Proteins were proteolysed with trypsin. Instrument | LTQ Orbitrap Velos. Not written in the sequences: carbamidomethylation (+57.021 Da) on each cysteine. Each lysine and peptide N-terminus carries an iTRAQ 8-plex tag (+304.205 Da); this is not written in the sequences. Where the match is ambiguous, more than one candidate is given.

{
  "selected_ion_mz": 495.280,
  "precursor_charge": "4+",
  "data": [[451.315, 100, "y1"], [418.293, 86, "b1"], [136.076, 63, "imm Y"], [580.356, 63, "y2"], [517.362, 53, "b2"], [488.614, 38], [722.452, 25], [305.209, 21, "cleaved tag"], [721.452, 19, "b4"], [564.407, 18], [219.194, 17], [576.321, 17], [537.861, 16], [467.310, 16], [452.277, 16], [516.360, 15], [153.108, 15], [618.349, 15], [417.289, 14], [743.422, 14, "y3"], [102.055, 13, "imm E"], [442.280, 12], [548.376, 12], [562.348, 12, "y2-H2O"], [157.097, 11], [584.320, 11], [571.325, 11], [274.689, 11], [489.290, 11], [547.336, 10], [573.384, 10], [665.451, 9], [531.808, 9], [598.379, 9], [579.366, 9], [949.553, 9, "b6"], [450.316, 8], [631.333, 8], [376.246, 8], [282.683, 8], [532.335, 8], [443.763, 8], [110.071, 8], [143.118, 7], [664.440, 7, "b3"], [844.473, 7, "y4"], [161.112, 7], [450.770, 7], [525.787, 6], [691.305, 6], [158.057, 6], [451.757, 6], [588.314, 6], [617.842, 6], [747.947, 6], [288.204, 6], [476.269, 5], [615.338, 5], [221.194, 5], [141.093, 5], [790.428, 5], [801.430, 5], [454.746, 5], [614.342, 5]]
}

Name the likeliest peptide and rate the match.
LVFGLDANTYEK
Match probability: 99%

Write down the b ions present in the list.
b1, b2, b3, b4 and b6.